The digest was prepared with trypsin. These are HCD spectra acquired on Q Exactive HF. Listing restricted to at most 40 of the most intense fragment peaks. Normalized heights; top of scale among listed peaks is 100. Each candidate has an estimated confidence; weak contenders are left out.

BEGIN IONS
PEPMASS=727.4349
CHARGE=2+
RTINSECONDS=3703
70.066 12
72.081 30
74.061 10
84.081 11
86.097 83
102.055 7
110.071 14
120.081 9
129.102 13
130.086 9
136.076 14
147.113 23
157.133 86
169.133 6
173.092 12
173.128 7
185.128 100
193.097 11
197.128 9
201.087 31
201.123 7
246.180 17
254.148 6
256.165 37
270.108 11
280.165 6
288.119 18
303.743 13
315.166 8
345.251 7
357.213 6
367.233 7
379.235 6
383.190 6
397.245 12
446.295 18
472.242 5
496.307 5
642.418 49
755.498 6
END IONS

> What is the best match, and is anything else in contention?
{"ALAESLNLPVTVVK": 0.99}

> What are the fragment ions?
70.066 imm P, 72.081 imm V, 74.061 imm T, 84.081 imm K-NH3, 86.097 imm L/I, 102.055 imm E, 129.102 y1-H2O, 130.086 y1-NH3, 147.113 y1, 157.133 a2, 169.133 internal PV-CO, 173.092 internal AE-CO, 173.128 internal SL-CO, 185.128 b2, 197.128 internal PV, 201.087 internal AE, 201.123 internal SL, 246.180 y2, 256.165 b3, 270.108 internal AES-H2O, 288.119 internal AES, 315.166 internal SLN, 345.251 y3, 397.245 internal PVTV, 446.295 y4, 472.242 b5, 642.418 y6, 755.498 y7

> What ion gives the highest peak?
That's b2 at m/z 185.128, in other words the first 2 residues (AL), charge 1+.

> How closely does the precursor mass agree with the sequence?
Theory gives m/z 727.4349; the error is then 0.0 ppm.